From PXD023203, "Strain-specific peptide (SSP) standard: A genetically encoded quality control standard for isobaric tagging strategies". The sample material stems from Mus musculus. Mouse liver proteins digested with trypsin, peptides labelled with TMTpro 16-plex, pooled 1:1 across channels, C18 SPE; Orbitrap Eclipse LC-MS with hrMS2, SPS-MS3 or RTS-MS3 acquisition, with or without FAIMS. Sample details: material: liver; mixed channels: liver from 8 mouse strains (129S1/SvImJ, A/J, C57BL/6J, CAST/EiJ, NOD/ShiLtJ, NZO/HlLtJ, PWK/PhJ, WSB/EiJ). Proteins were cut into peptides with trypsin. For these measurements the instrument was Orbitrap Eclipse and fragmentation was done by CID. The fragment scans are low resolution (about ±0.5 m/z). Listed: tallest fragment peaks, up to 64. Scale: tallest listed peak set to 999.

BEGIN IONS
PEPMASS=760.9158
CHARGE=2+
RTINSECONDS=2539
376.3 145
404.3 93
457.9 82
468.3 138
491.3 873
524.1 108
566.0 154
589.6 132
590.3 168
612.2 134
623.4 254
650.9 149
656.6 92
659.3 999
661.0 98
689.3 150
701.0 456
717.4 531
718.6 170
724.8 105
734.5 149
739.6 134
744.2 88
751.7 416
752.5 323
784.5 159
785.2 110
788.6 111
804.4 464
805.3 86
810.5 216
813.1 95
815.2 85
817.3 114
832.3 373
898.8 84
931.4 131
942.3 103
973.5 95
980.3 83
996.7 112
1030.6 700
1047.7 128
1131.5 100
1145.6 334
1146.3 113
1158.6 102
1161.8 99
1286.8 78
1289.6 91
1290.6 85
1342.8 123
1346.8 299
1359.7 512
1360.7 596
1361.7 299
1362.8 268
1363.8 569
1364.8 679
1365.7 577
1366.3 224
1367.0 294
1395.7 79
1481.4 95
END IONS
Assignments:
376.3,b1
491.3,b2
590.3,b3
689.3,b4
717.4,y6
751.7,parent-H2O++
804.4,b5
805.3,b5 iso1
832.3,y7
931.4,y8
1030.6,y9
1047.7,b7
1131.5,b8-NH3
1145.6,y10
1346.8,b10
Peptide call: [TMTpro]-ADVVDNETVVR, probability 0.99
Molecular formula: C58[13C]7H110N16[15N]2O23 | Theoretical neutral mass: 1519.8167 Da | Mass error: +0.2 ppm | Cleavages seen: 7 of 10 | Neutral mass: 1519.817 Da | Order not shown by the fragments: N6-E7, T8-V10